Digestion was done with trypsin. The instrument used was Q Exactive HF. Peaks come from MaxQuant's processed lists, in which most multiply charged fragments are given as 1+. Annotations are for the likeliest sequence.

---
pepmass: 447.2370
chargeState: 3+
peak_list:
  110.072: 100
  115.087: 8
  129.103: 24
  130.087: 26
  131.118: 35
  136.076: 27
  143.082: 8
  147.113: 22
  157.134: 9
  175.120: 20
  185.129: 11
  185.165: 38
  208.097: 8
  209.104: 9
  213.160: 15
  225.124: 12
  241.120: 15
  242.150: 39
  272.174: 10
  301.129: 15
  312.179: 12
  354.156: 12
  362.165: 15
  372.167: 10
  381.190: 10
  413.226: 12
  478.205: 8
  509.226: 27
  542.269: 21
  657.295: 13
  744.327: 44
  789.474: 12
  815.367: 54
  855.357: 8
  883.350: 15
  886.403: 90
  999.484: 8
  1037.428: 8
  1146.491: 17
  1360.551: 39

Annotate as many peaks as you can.
y1 +R (175.120); y3 +HT (413.226); y4 +E (542.269); y5 +D (657.295); y6 +S (744.327); y7 +A (815.367); y8 +A (886.403); y9 +I (999.484); b2 +LQ (242.150); b2-NH3 (225.124); internal AA-CO (115.087); internal AA (143.082); internal IA-CO (157.134); internal IA (185.129); internal VI-CO (185.165); internal VI (213.160); immonium H (110.072)

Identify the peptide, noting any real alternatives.
LQVIAASDEHTR (confidence 99%)

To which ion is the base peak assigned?
At m/z 110.072 the ion is immonium H, which denotes the immonium ion of histidine.

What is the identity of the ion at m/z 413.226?
m/z 413.226 is due to y3, that is, the last 3 residues (HTR), charge 1+.

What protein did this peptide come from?
ANTAR domain protein (SRIMR7_02745, A0ABY3YSZ8), residues 55 to 66.

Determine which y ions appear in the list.
y1, y3, y4, y5, y6, y7, y8 and y9.